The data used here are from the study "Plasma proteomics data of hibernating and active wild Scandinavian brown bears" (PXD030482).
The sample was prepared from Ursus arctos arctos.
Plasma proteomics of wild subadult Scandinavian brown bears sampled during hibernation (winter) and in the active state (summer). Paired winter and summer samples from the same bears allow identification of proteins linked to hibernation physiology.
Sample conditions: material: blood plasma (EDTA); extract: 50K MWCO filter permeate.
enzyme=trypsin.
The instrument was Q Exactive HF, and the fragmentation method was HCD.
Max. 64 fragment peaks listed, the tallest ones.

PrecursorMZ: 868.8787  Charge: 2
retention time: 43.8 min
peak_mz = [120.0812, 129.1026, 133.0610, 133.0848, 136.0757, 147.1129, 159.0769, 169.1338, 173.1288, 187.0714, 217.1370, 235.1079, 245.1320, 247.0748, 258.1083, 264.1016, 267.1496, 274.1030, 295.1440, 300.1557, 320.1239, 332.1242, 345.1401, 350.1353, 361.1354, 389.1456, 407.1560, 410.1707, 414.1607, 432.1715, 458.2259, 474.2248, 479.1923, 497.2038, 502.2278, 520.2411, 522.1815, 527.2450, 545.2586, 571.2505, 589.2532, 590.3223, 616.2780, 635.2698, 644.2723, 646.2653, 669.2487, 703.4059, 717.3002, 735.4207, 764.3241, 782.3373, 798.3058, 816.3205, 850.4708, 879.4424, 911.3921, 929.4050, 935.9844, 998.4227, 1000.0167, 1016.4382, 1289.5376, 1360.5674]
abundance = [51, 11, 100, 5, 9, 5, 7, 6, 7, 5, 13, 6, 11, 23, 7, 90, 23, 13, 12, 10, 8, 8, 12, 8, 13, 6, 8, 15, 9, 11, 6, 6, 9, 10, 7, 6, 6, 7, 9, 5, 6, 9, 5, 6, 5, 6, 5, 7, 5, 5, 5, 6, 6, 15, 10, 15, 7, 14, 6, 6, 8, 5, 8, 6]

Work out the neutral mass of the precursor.
Subtract 1.00728 from the m/z and multiply the result by 2: 1735.743 Da.

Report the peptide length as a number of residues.
16 residues.

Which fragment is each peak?
120.0812 imm(F)
133.0610 y1
159.0769 int SA
187.0714 int AD
217.1370 int IM-CO
235.1079 int SF
245.1320 int IM
247.0748 y2-NH3
258.1083 int ADA
264.1016 y2
267.1496 a2
274.1030 int SAD
295.1440 b2
300.1557 int DAI
320.1239 int FGD
332.1242 int FDS-H2O
345.1401 int SADA
350.1353 int FDS
361.1354 int SSAD
407.1560 int DSFG
410.1707 b3
479.1923 b4-H2O
497.2038 b4
616.2780 y6-H2O
644.2723 b5
798.3058 b7-H2O
816.3205 b7
911.3921 b8-H2O
929.4050 b8
998.4227 b9-H2O
1016.4382 b9
1289.5376 b12
1360.5674 b13

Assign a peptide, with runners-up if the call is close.
FFDSFGDLSSADAIMN (confidence 0.99)

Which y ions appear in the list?
y1 and y2.

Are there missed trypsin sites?
No missed sites.

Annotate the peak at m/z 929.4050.
m/z 929.4050 is identified as b8, representing the first 8 residues (FFDSFGDL), charge 1+.

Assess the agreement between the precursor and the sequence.
Calculation gives m/z 868.8773, hence an error of +1.7 ppm.